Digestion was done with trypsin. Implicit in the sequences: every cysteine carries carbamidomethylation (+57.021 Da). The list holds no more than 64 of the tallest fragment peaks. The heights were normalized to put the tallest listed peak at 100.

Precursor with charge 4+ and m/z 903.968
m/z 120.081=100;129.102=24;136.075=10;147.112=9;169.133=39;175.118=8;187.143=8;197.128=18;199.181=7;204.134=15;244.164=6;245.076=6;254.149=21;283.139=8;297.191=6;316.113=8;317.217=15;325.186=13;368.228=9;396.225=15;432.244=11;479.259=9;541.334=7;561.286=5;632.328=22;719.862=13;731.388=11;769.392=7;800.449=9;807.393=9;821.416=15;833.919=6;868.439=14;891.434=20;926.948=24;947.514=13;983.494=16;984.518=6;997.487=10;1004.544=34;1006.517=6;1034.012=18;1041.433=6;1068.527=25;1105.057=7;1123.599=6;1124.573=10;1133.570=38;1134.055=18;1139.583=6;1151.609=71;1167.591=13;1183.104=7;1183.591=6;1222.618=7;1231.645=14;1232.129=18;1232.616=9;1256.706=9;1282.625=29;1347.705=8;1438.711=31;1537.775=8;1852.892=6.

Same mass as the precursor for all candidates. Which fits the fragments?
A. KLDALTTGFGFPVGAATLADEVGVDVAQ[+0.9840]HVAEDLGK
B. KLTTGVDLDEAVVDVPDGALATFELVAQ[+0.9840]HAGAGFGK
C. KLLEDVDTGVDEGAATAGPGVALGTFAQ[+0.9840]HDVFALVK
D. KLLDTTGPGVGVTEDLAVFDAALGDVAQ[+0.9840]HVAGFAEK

Choose A, KLDALTTGFGFPVGAATLADEVGVDVAQ[+0.9840]HVAEDLGK. Matched fragment ions of the b and y series: 34 for A, 4 for B, 3 for C and 2 for D.

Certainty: 99%
Annotated peaks: y1 +K 147.11, y2 +G 204.13, y3 +L 317.22, y4 +D 432.24, y5 +E 561.29, y6 +A 632.33, y7 +V 731.39, y8 +H 868.44, y9 +Q[+0.9840] 997.49, y10 +A 1068.53, y11 +V 1167.59, y12 +D 1282.63, y14 +GV 1438.71, y14^2 719.86, y15 +V 1537.78, y15^2 769.39, y16^2 +E 833.92, y17^2 +D 891.43, y18 +A 1852.89, y18^2 926.95, y19^2 +L 983.49, y20^2 +T 1034.01, y22^2 +AA 1105.06, y23^2 +G 1133.57, y24^2 +V 1183.10, y25^2 +P 1231.65, y25^3 821.42, y34^3 1124.57, b5 541.33, b8 +TTG 800.45, b9 +F 947.51, b10 +G 1004.54, b11 +F 1151.61, b13 +PV 1347.71, y1-18 129.10, y25-18^2 1222.62, int PV-28 169.13, int PV 197.13, int DE 245.08, int PVG 254.15, int ADE 316.11, int PVGA 325.19, int PVGAA 396.23, imm F 120.08